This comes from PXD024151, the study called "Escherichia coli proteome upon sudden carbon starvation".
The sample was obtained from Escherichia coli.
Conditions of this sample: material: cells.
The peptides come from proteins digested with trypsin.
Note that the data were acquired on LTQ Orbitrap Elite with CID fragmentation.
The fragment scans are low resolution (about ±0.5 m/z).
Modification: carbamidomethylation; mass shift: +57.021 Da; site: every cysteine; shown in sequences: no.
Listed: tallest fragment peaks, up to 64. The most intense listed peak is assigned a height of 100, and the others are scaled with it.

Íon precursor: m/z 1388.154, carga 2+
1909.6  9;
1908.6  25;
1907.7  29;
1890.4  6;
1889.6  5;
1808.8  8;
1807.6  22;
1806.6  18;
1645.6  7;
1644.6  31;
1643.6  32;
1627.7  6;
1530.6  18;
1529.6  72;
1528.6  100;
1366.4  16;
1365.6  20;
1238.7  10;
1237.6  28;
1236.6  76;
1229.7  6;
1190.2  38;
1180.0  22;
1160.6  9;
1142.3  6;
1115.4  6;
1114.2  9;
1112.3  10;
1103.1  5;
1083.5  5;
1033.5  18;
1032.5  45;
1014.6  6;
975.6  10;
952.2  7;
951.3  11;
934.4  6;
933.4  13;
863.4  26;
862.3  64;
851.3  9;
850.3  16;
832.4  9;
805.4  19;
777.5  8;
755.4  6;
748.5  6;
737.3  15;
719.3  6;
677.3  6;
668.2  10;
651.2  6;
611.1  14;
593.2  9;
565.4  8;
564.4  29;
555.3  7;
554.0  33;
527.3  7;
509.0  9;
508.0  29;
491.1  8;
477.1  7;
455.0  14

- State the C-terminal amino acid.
  R = arginine.

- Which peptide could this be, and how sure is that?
  (pyro)-QNGDGVGGSITYDYEGFGIGGAISSSKR - firm, 99%

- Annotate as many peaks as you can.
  {"y4": 477.1, "y5 +S": 564.4, "y6 +I": 677.3, "y7 +A": 748.5, "y8 +G": 805.4, "y9 +G": 862.3, "y10 +I": 975.6, "y11 +G": 1032.5, "y13 +GF": 1236.6, "y14 +E": 1365.6, "y15 +Y": 1528.6, "y16 +D": 1643.6, "y17 +Y": 1806.6, "y18 +T": 1907.7, "b5": 455.0, "b6 +V": 554.0, "b7 +G": 611.1, "b8 +G": 668.2, "b9 +S": 755.4, "y11-H2O": 1014.6, "b7-H2O": 593.2, "b8-NH3": 651.2, "b9-H2O": 737.3, "b10-H2O": 850.3, "b11-H2O": 951.3, "y5 M+1": 565.4, "y9 M+1": 863.4, "y11 M+1": 1033.5, "y13 M+1": 1237.6, "y15 M+1": 1529.6, "y16 M+1": 1644.6, "y17 M+1": 1807.6, "y18 M+1": 1908.6}